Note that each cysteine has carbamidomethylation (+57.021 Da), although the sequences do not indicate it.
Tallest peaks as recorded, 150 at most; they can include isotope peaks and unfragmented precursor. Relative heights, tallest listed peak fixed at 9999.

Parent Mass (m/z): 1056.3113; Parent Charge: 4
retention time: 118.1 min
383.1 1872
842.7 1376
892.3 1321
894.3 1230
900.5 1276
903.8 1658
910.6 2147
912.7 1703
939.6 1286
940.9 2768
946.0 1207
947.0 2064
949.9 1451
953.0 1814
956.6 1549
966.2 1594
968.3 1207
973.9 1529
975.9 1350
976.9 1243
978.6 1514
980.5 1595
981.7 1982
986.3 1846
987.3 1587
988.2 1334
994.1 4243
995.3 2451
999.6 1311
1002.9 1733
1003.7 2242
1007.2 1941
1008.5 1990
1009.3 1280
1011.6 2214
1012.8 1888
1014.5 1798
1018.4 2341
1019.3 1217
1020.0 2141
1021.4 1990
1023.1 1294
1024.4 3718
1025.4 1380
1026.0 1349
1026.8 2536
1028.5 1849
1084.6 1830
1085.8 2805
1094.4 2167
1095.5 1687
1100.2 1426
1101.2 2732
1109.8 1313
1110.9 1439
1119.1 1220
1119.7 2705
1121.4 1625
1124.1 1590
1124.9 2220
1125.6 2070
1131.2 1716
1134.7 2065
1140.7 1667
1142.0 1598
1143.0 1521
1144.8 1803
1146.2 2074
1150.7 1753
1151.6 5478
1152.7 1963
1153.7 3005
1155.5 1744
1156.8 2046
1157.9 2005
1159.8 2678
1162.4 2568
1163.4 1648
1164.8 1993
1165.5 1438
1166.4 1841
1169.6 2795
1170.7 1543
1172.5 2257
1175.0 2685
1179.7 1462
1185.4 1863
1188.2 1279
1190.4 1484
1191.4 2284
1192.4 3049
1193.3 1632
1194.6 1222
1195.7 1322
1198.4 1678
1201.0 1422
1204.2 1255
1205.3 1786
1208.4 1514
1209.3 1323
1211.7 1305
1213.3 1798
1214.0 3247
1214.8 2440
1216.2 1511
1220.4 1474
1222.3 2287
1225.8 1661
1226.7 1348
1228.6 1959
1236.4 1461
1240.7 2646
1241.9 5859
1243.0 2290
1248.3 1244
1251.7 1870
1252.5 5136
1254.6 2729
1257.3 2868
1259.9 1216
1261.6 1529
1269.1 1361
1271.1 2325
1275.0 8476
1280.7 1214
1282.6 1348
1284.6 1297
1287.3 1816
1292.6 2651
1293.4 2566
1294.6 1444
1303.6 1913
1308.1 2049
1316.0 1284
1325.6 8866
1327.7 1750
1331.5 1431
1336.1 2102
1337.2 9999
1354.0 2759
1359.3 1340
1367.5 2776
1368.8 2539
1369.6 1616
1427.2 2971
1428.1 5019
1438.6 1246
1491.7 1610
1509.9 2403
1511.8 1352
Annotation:
* 1094.4 = y10
* 1151.6 = y11 +G
* 1367.5 = y13 +SE
* 1438.6 = y14 +A
* 1241.9 = y35+++
* 1275.0 = y36+++ +V
* 1169.6 = b11
* 1240.7 = b12 +A
* 1368.8 = b13 +K
* 1325.6 = b38+++
* 1271.1 = y24++ or b37+++
* 1428.1 = y27++ or b27++
* 1491.7 = y28++ or y15-H2O
* 1095.5 = y10 iso1
* 1152.7 = y11 iso1
* 1170.7 = b11 iso1
* 1369.6 = b13 iso1
Suggested sequence: DVSVVDLTVKLAKPTN(+0.98)YEDIKAAIKAASEGPMKGVLGYTE - toss-up, 50%; alternatively DVSVVDLTVKLAKPTNYEDIKAAIKAASEGPMKGVLGYTE with an M+1 precursor - long shot, 10%; alternatively none of these - toss-up, 40%

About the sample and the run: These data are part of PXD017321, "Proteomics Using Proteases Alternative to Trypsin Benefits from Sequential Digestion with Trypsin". The sample is from Schizosaccharomyces pombe OY26. Conditions of this sample: strain: oy26; material: whole cell lysate; extract: in-gel digest with AspN. The digesting enzyme was Asp-N. Mass spectrometer: LTQ Orbitrap Elite. Fragmentation method: CID. Fragment m/z values are accurate only to about 0.5.